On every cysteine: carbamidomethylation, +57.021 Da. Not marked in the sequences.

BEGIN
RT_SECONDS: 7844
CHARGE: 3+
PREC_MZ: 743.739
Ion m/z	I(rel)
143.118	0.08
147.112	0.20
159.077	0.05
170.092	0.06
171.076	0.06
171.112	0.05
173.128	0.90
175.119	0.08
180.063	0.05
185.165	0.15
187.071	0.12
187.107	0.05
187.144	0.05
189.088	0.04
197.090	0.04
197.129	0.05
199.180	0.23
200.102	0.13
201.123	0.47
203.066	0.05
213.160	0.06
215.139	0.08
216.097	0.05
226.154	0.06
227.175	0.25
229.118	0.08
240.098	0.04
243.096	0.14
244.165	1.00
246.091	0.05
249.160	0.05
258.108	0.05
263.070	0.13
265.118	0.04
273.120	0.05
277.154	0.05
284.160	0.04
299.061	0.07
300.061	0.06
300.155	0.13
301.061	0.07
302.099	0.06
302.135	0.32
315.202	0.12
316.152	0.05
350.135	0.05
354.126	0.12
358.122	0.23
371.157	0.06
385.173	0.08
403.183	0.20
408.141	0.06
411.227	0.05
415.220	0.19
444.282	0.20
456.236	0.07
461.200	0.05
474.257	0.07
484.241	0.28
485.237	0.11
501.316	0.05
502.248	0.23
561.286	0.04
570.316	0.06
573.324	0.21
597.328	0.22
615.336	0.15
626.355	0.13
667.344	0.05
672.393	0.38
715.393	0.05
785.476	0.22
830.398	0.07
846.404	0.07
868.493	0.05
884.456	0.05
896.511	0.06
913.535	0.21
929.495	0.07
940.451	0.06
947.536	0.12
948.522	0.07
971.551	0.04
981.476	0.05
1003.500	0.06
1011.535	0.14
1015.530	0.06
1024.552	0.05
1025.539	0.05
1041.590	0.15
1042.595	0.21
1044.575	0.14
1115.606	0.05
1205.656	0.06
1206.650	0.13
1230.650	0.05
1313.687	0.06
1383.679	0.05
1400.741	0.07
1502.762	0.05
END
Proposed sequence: SISDVIITSSNAQQIVESIPK, probability 99%
Modifications: none
Chemical formula: C96H165N25O35
Calculated monoisotopic mass: 2228.1900 Da
Backbone bonds with an ion: 13 of 20
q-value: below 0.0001
Taxon: Bdellovibrio bacteriovorus
Neutral mass: 2228.195 Da
Order not fixed by the main ion series: S1-I2, S3-D4, I7-T8, S9-A12, S18-I19
Matched peaks: 147.112 y1, 171.076 internal TS-H2O, 173.128 a2, 185.165 internal VI-CO, 187.144 internal IT-CO, 189.088 internal TS, 197.129 internal IT-H2O, 199.180 internal II-CO, 200.102 internal AQ, 201.123 b2, 203.066 internal SD, 213.160 internal VI, 215.139 internal IT, 226.154 y2-H2O, 227.175 internal II, 229.118 internal VE, 244.165 y2, 273.120 internal SNA, 302.135 internal SDV, 316.152 internal ISD, 385.173 b4-H2O, 403.183 b4, 415.220 internal ISDV, 444.282 y4, 474.257 a5, 484.241 b5-H2O, 502.248 b5, 573.324 y5, 597.328 b6-H2O, 615.336 b6, 672.393 y6, 785.476 y7, 896.511 y8-NH3, 913.535 y8, 1041.590 y9, 1400.741 y13
Probably mixed in: ADYIGGTMTLYAEILDTRPK (3+), giving 187.071 b2, 350.135 b3, 501.316 y4, 971.551 y8, 1042.595 y9, 1205.656 y10

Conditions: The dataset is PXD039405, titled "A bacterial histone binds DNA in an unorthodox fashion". Sample conditions: organism: Bdellovibrio bacteriovorus; material: cells; extract: whole cell extract; method: Q Exactive, HCD, 120 min gradient. The proteins had been digested by trypsin. Fragment ions were generated by HCD.